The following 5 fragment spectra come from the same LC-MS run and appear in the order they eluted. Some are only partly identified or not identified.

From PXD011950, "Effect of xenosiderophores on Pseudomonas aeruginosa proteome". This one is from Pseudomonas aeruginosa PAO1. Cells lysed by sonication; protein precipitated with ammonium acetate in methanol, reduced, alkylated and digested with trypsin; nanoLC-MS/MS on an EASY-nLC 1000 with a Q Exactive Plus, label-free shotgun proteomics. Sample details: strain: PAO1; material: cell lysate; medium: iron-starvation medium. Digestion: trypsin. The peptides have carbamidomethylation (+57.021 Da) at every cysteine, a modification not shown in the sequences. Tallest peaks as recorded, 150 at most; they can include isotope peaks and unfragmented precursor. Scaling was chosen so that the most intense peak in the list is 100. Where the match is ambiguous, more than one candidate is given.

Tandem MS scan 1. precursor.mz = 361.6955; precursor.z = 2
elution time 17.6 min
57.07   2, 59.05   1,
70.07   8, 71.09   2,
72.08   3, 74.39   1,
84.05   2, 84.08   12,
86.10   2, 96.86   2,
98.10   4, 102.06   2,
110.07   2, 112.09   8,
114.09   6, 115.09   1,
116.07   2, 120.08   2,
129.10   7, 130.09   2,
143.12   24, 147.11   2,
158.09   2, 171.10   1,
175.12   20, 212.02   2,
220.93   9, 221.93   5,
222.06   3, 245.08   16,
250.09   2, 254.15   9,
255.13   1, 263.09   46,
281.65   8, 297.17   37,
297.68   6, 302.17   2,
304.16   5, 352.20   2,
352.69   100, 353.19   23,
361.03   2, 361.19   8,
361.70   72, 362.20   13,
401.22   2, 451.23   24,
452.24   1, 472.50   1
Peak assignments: -
Candidates, best first: none found

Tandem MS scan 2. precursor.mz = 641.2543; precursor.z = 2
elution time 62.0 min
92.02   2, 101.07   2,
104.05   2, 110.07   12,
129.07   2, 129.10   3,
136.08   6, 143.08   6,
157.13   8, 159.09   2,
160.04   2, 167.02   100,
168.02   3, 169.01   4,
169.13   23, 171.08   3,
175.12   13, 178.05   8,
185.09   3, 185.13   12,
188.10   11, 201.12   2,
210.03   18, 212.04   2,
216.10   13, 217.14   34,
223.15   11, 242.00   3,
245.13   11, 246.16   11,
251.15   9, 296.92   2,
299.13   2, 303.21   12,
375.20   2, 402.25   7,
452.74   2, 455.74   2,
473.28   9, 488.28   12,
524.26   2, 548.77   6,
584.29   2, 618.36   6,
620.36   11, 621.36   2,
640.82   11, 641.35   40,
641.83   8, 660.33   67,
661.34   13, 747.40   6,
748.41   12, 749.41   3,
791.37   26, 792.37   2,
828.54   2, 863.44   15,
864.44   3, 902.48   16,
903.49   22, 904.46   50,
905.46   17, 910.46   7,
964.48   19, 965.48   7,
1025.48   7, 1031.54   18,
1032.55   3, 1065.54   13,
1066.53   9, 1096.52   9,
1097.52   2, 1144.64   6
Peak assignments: -
Candidates, best first: unknown
A peptide near this m/z would explain some peaks: NTTTDQFAGVAR/2 at m/z 640.81, with y1+ (175.12) | b2+ (216.10) | y2+ (246.16) | y4+ (402.25) | y5+ (473.28) | y6+ (620.36) | y7+ (748.41) | y8+ (863.44) | y9+ (964.48) | y10+ (1065.54)

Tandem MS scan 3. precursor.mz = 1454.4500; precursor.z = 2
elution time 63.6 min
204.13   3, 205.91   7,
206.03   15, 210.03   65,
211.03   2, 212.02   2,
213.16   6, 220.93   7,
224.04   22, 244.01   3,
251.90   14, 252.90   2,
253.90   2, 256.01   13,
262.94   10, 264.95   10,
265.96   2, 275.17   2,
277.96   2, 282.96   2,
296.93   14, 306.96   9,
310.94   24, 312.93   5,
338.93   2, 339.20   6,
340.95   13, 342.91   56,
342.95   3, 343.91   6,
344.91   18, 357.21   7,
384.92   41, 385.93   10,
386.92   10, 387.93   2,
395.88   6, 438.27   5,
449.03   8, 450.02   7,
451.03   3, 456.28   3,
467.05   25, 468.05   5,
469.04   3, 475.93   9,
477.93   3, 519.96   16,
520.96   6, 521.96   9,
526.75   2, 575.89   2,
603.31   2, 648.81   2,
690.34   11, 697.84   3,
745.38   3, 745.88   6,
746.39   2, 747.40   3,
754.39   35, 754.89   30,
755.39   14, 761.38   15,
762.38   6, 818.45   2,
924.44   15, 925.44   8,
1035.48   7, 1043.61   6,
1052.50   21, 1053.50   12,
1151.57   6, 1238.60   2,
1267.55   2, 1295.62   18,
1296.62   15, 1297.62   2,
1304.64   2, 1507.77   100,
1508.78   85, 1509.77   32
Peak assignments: -
Candidates, best first: not identified

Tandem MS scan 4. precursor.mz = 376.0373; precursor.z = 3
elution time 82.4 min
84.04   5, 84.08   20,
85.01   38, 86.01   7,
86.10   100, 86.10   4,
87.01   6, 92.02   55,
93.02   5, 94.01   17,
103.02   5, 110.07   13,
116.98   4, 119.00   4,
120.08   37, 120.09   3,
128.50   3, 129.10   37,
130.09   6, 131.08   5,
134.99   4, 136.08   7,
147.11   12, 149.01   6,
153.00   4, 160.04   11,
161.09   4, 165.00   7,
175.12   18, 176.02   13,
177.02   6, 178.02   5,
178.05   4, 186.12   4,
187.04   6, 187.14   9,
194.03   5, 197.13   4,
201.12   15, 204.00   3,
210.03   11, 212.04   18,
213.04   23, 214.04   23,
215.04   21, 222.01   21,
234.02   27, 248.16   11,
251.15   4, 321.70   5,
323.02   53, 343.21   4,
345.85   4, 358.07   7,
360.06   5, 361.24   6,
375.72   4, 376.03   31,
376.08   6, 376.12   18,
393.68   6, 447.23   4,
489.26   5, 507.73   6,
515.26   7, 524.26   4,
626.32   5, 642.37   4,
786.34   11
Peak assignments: -
Candidates, best first: no peptide assigned

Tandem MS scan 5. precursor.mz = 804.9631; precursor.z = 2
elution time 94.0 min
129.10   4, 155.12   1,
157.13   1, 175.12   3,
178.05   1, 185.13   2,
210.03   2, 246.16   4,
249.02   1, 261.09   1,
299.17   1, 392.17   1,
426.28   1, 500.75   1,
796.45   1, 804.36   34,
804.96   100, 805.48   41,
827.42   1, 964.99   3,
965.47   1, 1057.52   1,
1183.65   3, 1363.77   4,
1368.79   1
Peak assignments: -
Candidates, best first: unassigned